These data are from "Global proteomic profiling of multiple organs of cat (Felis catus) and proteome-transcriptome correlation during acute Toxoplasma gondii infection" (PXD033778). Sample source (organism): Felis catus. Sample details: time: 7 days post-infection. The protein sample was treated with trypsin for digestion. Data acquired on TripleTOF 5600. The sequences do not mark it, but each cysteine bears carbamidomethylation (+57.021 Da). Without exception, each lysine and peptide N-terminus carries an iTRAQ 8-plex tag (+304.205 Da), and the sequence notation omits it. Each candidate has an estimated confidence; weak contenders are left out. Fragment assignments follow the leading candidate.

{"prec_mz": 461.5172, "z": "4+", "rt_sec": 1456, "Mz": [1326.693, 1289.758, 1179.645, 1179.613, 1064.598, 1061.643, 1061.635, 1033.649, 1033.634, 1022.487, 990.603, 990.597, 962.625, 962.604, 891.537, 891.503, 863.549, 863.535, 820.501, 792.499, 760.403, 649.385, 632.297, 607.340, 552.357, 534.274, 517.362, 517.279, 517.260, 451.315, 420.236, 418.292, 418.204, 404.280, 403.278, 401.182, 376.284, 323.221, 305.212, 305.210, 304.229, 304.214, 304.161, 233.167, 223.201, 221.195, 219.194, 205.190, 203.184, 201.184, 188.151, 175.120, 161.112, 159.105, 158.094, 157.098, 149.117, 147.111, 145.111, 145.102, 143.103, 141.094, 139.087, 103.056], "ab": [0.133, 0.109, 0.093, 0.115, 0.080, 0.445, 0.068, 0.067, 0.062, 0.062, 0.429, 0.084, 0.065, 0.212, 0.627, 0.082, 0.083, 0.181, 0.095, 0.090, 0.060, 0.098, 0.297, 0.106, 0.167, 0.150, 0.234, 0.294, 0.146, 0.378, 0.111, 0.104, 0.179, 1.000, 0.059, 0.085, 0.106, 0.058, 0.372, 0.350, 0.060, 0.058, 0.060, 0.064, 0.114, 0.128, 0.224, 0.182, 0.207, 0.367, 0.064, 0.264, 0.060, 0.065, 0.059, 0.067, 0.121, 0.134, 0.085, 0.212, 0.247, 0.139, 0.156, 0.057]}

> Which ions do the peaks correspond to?
y1 at 175.120, y2 at 304.161, y3 at 418.204, y4 at 517.279, y5 at 632.297, y6 at 1064.598, y7 at 1179.613, y8 at 1326.693, b1 at 404.280, b2 at 517.362, y1-17 at 158.094, y3-17 at 401.182, a1 at 376.284, cleaved tag at 305.212

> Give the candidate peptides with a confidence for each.
VLFDKDVNER (99%)
Likely also present: YRPVAVALDTK/4 at m/z 461.03, with y1 at 451.315, b4 at 820.501, b5 at 891.537, b6 at 990.603, b7 at 1061.635